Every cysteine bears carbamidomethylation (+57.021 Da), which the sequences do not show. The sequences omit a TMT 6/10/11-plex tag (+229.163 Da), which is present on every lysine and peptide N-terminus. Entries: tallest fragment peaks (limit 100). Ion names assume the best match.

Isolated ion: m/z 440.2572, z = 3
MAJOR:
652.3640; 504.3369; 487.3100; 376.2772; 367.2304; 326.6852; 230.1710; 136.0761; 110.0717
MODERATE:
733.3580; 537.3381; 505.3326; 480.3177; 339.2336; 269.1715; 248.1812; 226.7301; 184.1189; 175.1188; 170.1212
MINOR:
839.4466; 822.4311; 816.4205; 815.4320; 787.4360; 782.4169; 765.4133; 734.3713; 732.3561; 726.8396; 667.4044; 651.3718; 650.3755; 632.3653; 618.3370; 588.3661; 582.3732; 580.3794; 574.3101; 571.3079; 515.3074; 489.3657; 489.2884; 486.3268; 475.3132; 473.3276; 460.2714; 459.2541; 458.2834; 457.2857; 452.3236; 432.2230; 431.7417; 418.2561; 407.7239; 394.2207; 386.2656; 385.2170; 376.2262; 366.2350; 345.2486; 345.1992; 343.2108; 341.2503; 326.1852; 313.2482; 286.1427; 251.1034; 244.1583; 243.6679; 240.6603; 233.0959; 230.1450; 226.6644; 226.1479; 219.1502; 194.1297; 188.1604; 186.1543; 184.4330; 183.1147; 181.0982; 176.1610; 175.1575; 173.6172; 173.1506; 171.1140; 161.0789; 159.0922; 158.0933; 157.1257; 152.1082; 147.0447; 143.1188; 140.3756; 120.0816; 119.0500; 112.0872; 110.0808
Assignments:
- 110.0717: imm. H
- 136.0761: imm. Y
- 143.1188: internal-LG-CO
- 171.1140: internal-LG
- 184.1189: b1^2
- 230.1710: cleaved tag
- 240.6603: b2^2
- 244.1583: y2-NH3^2
- 269.1715: b3^2
- 286.1427: internal-LGD
- 326.6852: b4^2
- 339.2336: a1
- 367.2304: b1
- 376.2772: y1
- 452.3236: a2
- 480.3177: b2
- 486.3268: y2-H2O
- 487.3100: y2-NH3
- 504.3369: y2
- 505.3326: y2 13C
- 537.3381: b3
- 650.3755: y3-NH3
- 652.3640: b4
- 667.4044: y3
- 782.4169: y4
- 787.4360: a5
- 815.4320: b5
- 822.4311: y5-NH3
- 839.4466: y5
Sequence: HLGDYQK (0.90)
Theoretical neutral mass: 1317.7447 Da
Precursor error: +3.9 ppm
Explained intensity: 72%
Bond coverage: 6 of 6
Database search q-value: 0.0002
Neutral mass: 1317.750 Da
Residues whose order the peaks leave open: none

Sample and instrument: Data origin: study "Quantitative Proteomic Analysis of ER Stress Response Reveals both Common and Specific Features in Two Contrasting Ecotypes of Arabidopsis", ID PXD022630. Sample source (organism): Arabidopsis thaliana. Recorded for this sample: material: whole seedlings. The peptides result from digestion with trypsin. Fragment spectra were generated by HCD and measured on Q Exactive.